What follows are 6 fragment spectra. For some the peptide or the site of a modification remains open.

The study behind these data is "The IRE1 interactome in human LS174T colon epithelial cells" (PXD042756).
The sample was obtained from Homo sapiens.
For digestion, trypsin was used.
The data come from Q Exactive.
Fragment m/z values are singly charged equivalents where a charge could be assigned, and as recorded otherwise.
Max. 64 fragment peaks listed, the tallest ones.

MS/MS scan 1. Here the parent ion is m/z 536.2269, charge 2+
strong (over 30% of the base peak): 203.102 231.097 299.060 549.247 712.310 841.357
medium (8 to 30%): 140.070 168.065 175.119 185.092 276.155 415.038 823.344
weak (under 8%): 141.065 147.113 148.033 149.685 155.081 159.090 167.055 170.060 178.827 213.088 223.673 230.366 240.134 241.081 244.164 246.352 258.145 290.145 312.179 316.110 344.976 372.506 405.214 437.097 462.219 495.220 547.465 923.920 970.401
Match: TEEYSGEEK (confidence 99%)
Calculated mass: 1070.4404 Da; Intensity explained: 64%; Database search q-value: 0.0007; From protein: Protein arginine N-methyltransferase 5 (PRMT5, O14744); Neutral mass: 1070.439 Da
Assignments: 147.113 y1+ +K, 276.155 y2+ +E, 462.219 y4+ +GE, 549.247 y5+ +S, 712.310 y6+ +Y, 841.357 y7+ +E, 970.401 y8+ +E, 231.097 b2+ +TE, 258.145 y2-H2O+, 823.344 y7-H2O+, 213.088 b2-H2O+, 203.102 a2+

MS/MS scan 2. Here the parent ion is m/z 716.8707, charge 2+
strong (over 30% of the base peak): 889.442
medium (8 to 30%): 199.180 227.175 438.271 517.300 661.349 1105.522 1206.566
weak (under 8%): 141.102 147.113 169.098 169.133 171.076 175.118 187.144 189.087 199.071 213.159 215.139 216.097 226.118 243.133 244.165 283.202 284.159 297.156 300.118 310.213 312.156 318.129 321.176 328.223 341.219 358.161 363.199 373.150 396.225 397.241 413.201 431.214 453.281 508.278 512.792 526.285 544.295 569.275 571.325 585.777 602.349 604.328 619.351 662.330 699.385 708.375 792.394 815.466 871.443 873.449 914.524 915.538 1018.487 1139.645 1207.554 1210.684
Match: LLTSEPMGSPVSSK (confidence 99%)
Calculated mass: 1431.7279 Da; Intensity explained: 68%; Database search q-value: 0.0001; From protein: Ataxin-2-like protein (ATXN2L, Q8WWM7); Neutral mass: 1431.727 Da
Assignments: 147.113 y1+ +K, 321.176 y3+ +SS, 517.300 y5+ +PV, 604.328 y6+ +S, 661.349 y7+ +G, 792.394 y8+ +M, 889.442 y9+ +P, 1018.487 y10+ +E, 1105.522 y11+ +S, 1206.566 y12+ +T, 227.175 b2+ +LL, 328.223 b3+ +T, 544.295 b5+ +SE, 871.443 y9-H2O+, 310.213 b3-H2O+, 397.241 b4-H2O+, 526.285 b5-H2O+, 199.180 a2+, 171.076 internal TS-H2O, 187.144 internal LT-CO, 189.087 internal TS, 215.139 internal LT, 284.159 internal SPV, 300.118 internal TSE-H2O, 318.129 internal TSE, 431.214 internal LTSE, 569.275 internal PMGSPV

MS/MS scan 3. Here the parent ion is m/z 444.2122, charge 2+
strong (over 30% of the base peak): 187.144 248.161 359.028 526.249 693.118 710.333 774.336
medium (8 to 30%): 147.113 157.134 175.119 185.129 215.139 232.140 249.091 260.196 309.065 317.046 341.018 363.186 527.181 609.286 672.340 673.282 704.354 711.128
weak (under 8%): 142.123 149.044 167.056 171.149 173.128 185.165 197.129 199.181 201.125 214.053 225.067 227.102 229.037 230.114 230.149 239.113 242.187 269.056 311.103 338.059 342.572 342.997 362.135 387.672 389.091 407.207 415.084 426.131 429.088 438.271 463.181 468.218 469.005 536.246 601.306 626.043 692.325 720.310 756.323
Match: ITM[+15.9949]YDTK (confidence 99%)
Calculated mass: 886.4106 Da; Intensity explained: 44%; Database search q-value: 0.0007; From protein: Serine/threonine-protein kinase/endoribonuclease IRE1 (ERN1, O75460); Neutral mass: 886.410 Da
Assignments: 147.113 y1+ +K, 248.161 y2+ +T, 363.186 y3+ +D, 526.249 y4+ +Y, 673.282 y5+ +M[+15.9949], 774.336 y6+ +T, 387.672 y6++, 215.139 b2+ +IT, 230.149 y2-H2O+, 609.286 y5-CH4SO+, 710.333 y6-CH4SO+, 756.323 y6-H2O+, 197.129 b2-H2O+, 187.144 a2+, 426.131 internal M[+15.9949]YD, 527.181 internal TM[+15.9949]YD

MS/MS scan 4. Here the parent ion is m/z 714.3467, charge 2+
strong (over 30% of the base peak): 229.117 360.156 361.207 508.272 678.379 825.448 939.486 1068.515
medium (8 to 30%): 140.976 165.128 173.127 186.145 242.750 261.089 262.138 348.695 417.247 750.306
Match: [+27.9949]-TVMENFVAFVDK (confidence 80%); alternatively T[+27.9949]VMENFVAFVDK (confidence 5%)
The fragments leave the site open.
From protein: Albumin (ALB, P02769); Neutral mass: 1426.679 Da
Assignments (first sequence): 262.138 y2+ +DK, 361.207 y3+ +V, 508.272 y4+ +F, 678.379 y6+ +VA, 825.448 y7+ +F, 939.486 y8+ +N, 229.117 b2+ +[+27.9949]-TV, 360.156 b3+ +M, 750.306 b6+ +ENF, 261.089 internal ME, 417.247 internal VAFV

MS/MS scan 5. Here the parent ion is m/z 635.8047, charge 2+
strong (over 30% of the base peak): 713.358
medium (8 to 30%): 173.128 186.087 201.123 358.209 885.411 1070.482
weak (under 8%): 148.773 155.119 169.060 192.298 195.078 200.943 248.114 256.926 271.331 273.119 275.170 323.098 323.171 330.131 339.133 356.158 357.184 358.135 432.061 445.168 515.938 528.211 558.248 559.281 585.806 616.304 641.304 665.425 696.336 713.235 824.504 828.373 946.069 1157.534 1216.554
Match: LSGQGDPGSNPNK (confidence 99%)
Calculated mass: 1269.5949 Da; Intensity explained: 78%; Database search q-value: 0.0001; From protein: Heterogeneous nuclear ribonucleoprotein L (HNRNPL, P14866); Neutral mass: 1269.595 Da
Assignments: 358.209 y3+ +PNK, 559.281 y5+ +SN, 616.304 y6+ +G, 713.358 y7+ +P, 357.184 y7++, 828.373 y8+ +D, 885.411 y9+ +G, 1070.482 y11+ +GQ, 1157.534 y12+ +S, 201.123 b2+ +LS, 558.248 b6+, 696.336 y7-NH3+, 173.128 a2+, 186.087 internal GQ, 273.119 internal SGQ, 356.158 internal PGSN, 358.135 internal GQGD

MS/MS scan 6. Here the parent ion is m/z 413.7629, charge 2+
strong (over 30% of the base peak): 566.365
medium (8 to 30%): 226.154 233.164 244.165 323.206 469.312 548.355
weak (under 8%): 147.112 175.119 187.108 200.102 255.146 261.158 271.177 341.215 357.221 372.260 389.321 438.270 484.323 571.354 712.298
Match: IFPPKPK (confidence 90%); alternatively LFPPKPK (confidence 10%)
The I/L forms fit the peaks equally well.
Calculated mass: 825.5113 Da; Intensity explained: 86%; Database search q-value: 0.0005; Neutral mass: 825.511 Da
Assignments (first sequence): 147.112 y1+ +K, 244.165 y2+ +P, 372.260 y3+ +K, 469.312 y4+ +P, 566.365 y5+ +P, 357.221 y6++ +F, 261.158 b2+ +IF, 226.154 y2-H2O+, 233.164 a2+, 323.206 internal PPK